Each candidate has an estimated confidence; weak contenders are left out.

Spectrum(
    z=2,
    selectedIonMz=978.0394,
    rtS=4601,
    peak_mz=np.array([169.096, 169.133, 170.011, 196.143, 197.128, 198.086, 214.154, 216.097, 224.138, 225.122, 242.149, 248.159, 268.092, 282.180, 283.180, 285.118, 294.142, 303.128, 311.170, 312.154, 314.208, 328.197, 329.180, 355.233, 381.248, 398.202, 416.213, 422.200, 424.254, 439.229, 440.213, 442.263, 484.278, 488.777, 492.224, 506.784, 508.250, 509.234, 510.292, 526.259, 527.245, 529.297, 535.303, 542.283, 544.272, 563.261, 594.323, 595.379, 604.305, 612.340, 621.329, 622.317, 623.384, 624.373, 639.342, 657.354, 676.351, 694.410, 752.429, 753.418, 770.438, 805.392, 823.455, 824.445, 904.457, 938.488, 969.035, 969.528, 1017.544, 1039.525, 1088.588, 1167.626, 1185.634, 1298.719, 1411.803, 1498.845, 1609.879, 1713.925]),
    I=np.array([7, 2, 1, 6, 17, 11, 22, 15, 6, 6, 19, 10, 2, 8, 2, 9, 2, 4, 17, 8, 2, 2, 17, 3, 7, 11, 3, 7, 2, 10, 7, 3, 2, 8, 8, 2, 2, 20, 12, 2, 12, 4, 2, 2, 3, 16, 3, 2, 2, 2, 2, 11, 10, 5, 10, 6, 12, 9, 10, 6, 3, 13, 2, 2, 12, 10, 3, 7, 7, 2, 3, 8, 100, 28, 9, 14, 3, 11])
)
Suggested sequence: QLSQSLLPAIVELAEDTK
How sure: 99%
Mods: none | Precursor mass error: +1.0 ppm | Explained intensity: 76% | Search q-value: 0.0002
Ion assignments: 169.096 internal-PA, 198.086 internal-SQ-H2O, 214.154 a(2)+, 216.097 internal-SQ, 224.138 b(2)-H2O+, 225.122 b(2)-NH3+, 242.149 b(2)+, 248.159 y(2)+, 282.180 internal-LPA, 285.118 internal-SQS-H2O, 303.128 internal-SQS, 311.170 b(3)-H2O+, 312.154 b(3)-NH3+, 314.208 internal-SLL, 329.180 b(3)+, 381.248 internal-PAIV, 416.213 internal-LSQS, 439.229 b(4)-H2O+, 440.213 b(4)-NH3+, 442.263 internal-QSLL, 492.224 y(4)+, 510.292 internal-PAIVE, 526.259 b(5)-H2O+, 527.245 b(5)-NH3+, 544.272 b(5)+, 563.261 y(5)+, 639.342 b(6)-H2O+, 657.354 b(6)+, 676.351 y(6)+, 752.429 b(7)-H2O+, 753.418 b(7)-NH3+, 770.438 b(7)+, 805.392 y(7)+, 904.457 y(8)+, 969.035 precursor-H2O++, 969.528 precursor-NH3++, 1017.544 y(9)+, 1088.588 y(10)+, 1167.626 y(11)-H2O+, 1185.634 y(11)+, 1298.719 y(12)+, 1411.803 y(13)+, 1498.845 y(14)+, 1609.879 y(15)-NH3+, 1713.925 y(16)+

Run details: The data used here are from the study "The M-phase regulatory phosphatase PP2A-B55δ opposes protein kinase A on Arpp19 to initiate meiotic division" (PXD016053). Derived from Xenopus laevis. Protein cleavage by trypsin. These spectra were measured on Q Exactive Plus.